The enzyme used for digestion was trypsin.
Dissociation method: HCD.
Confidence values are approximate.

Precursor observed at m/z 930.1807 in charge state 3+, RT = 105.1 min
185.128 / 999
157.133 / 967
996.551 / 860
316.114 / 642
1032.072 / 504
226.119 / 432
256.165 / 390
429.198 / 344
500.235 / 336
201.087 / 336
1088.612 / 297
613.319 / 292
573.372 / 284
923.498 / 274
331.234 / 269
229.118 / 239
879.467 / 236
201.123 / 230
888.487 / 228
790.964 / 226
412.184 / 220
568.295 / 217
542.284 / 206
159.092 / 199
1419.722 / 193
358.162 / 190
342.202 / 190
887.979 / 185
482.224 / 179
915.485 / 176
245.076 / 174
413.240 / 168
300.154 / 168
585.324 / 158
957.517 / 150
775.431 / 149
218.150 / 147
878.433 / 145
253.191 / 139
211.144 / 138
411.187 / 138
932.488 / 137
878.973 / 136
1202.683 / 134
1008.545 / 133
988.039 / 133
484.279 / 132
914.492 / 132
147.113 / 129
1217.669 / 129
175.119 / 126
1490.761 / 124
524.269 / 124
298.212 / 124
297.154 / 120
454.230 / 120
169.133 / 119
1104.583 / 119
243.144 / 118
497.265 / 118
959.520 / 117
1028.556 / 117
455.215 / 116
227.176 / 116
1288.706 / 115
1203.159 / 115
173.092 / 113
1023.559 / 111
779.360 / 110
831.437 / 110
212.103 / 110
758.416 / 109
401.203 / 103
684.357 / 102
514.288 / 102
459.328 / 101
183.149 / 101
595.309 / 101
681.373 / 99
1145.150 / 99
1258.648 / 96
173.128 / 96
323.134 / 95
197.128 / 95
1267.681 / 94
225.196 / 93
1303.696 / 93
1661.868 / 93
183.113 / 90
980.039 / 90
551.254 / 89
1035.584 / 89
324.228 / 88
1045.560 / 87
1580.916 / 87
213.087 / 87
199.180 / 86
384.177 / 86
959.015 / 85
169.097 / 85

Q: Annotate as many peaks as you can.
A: y(1) at 147.113, y(2) at 218.150, y(3) at 331.234, y(4) at 459.328, y(5) at 573.372, y(7) at 775.431, y(9) at 1035.584, y(13) at 1580.916, y(13)++ at 790.964, y(17)++ at 996.551, y(18)++ at 1032.072, y(19)++ at 1088.612, y(20)++ at 1145.150, b(2) at 185.128, b(3) at 256.165, b(5) at 500.235, b(6) at 613.319, y(2)-NH3 at 201.123, y(17)-NH3++ at 988.039, y(18)-NH3++ at 1023.559, b(5)-H2O at 482.224, b(6)-H2O at 595.309, b(13)-H2O at 1303.696, a(2) at 157.133, a(6) at 585.324, int APQ at 297.154, int LLA at 298.212, int ADL at 300.154, int AED at 316.114, int DLL at 342.202, int EDL at 358.162, int PQAD at 412.184, int DLLA at 413.240, int LAED at 429.198

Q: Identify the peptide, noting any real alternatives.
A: ALAEDLLAPQADLRYLFLSDNKLAK - 99%

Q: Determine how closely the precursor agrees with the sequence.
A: Computed m/z 930.1796, giving +1.1 ppm error.

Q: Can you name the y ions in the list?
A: y1, y2, y3, y4, y5, y7, y9, y13, y17, y18, y19 and y20.

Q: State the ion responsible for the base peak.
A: The peak at m/z 185.128 comes from b(2), that is, the first 2 residues (AL), charge 1+.